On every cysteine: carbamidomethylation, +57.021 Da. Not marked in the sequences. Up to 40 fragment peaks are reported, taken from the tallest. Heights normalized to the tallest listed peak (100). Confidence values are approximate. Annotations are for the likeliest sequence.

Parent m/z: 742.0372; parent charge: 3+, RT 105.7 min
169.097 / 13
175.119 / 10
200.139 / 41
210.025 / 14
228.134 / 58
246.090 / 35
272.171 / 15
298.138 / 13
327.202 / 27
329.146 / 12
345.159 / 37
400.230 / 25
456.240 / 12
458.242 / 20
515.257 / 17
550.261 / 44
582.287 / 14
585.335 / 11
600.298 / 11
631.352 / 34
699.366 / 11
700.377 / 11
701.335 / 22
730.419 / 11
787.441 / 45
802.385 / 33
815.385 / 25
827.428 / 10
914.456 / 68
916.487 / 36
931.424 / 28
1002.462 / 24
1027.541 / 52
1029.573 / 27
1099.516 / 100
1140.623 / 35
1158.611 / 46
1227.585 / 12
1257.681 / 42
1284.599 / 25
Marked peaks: y1 (175.119), int(LGG) (228.134), y2 (272.171), int(PAE) (298.138), b3 (329.146), y3 (400.230), y4 (515.257), y9 2+ (550.261), b6-H2O (582.287), b6 (600.298), b7 (699.366), y5 (701.335), y6 (802.385), b8 (827.428), y7 (931.424), y8 (1002.462), y9 (1099.516), y11 (1227.585), y12 (1284.599)
Best hit: AEQASLVQLGGAPAETWDQPR
ID confidence: near certain, 99%
Close rivals: -
Explained intensity: 43%
Backbone bonds with an ion: 15 of 20
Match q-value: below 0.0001
Protein: Enterochelin esterase N-terminal domain-containing protein (PA2452, Q9I130)
Order taken from the database: A1-Q3, A4-L6, G11-A12
Probable second peptide in the scan: MNVLIVDDEPLAR [z=2] - b2 (246.090), b3 (345.159), b4 (458.242), y5 (585.335), y7 (815.385), y8 (914.456), y9 (1027.541), y10 (1140.623)

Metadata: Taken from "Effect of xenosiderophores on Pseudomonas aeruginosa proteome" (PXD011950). Organism(s): Pseudomonas aeruginosa PAO1. Sample conditions: strain: PAO1; material: cell lysate; medium: iron-starvation medium. Digestion: trypsin. The measurements were made on Q Exactive.